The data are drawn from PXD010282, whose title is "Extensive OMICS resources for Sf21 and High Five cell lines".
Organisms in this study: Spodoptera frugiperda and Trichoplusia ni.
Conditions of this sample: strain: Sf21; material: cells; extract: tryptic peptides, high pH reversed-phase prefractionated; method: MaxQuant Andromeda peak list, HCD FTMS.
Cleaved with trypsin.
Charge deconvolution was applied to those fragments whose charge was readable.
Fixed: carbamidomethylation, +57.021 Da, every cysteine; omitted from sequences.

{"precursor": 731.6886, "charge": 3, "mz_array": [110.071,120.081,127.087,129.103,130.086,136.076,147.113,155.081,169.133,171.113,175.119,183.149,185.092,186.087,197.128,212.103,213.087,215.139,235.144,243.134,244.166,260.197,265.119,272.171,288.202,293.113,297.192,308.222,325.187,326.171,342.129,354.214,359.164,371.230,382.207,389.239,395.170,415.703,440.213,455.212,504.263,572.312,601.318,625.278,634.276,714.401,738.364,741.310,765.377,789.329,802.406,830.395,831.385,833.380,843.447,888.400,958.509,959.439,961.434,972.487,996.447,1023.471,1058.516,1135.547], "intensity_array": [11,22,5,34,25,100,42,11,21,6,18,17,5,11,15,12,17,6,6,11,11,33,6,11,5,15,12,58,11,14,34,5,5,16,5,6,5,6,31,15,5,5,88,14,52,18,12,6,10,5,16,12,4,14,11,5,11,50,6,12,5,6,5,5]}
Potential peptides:
#1 LGPGGLDPVEVYEELPDELK with an aluminium ion in place of three protons (+23.958 Da); the site is not settled, 90%
Annotated peaks: 147.113 y1 +K | 260.197 y2 +L | 389.239 y3 +E | 504.263 y4 +D | 601.318 y5 +P | 714.401 y6 +L | 843.447 y7 +E | 972.487 y8 +E | 1135.547 y9 +Y | 171.113 b2 +LG | 325.187 b4 +PG | 382.207 b5 +G | 634.276 b7 +LD(+23.96) | 830.395 b9 +PV | 959.439 b10 +E | 1058.516 b11 +V | 129.103 y1-H2O | 130.086 y1-NH3 | 371.230 y3-H2O | 297.192 a4 | 354.214 a5 | 802.406 a9 | 127.087 internal-GP-CO | 155.081 internal-GP | 169.133 internal-PV-CO | 185.092 internal-PD-CO | 197.128 internal-PV | 212.103 internal-GPG | 213.087 internal-PD | 215.139 internal-EL-CO | 243.134 internal-EL | 265.119 internal-YE-CO | 293.113 internal-YE | 326.171 internal-PVE | 342.129 internal-PDE | 455.212 internal-ELPD | 136.076 Y immonium